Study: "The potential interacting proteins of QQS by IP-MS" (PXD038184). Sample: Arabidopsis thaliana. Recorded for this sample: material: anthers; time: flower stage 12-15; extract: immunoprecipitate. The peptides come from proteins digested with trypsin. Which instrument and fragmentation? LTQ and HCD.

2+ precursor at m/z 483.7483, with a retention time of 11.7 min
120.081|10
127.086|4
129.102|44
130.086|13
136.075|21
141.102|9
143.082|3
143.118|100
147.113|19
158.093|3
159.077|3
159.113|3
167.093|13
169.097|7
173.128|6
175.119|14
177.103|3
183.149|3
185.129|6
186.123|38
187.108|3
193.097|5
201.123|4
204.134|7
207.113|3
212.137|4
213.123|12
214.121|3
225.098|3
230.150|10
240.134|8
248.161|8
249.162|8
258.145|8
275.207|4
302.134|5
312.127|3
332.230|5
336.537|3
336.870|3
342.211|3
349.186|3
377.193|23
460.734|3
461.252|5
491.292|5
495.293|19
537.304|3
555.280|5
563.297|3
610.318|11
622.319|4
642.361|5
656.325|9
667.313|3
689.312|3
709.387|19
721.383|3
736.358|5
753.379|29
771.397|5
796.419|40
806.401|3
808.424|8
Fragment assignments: y1-NH3 = 158.093, y1 = 175.119, a2 = 186.123, b2 = 214.121, y5^2 = 377.193, y3 = 555.280, y4 = 656.325, y5-NH3 = 736.358, y5 = 753.379
Top hit: NVPTWH(cam)R
ID confidence: 0.45
Neutral mass: 965.482 Da